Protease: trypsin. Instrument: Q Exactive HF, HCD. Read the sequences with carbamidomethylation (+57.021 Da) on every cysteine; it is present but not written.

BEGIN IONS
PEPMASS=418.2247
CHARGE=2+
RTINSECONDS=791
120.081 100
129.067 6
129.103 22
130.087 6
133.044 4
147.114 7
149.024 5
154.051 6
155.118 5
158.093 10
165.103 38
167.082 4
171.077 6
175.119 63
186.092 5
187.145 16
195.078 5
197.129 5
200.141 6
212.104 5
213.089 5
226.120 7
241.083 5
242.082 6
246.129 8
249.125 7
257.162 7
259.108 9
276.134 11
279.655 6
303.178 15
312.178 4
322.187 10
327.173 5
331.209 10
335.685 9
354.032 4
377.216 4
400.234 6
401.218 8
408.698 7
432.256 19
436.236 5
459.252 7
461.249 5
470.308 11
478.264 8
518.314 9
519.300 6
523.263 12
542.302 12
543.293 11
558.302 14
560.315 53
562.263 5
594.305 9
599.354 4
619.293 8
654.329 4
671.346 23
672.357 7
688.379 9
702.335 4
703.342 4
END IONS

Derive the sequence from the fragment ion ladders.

The 2+ precursor at m/z 418.2247 corresponds to a neutral mass of 834.435 Da.

The y series goes from the C-terminus, and its starting value is water plus a proton (19.018):
y1 175.119: +156.101 = R
y? 331.209: +156.090 = a gap that fits R, or G + V (order open)
y? 432.256: +101.047 = T
y? 560.315: +128.059 = Q
y? 688.379: +128.064 = Q
From: last y ion; to: whole peptide (MH+); difference: 147.06 = F

We read the b series from the N-terminus, starting from a proton (1.007):
b2 276.134: +275.127 = a gap that fits F + Q, or K + M(+15.99) (order open)
b? 562.263: +286.129 = an open gap
Taking water and the last b ion from MH+ leaves 255.17 = a gap that fits R + V (order open)

Joining the ladders at b 562.263 and y 331.209: 57.02 = G
Joining the ladders at b 562.263 and y 175.119: 99.07 = V

Record: peptide FQQTGVR, matched; mass 834.435 Da, calculated.

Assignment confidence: 99%
Fragment ions: 120.081: F immonium, 158.093: y(1)-NH3, 175.119: y(1), 257.162: y(2)-NH3, 259.108: b(2)-NH3, 276.134: b(2), 331.209: y(3), 335.685: y(6)-H2O^2, 432.256: y(4), 542.302: y(5)-H2O, 543.293: y(5)-NH3, 560.315: y(5), 562.263: b(5), 671.346: y(6)-NH3, 688.379: y(6)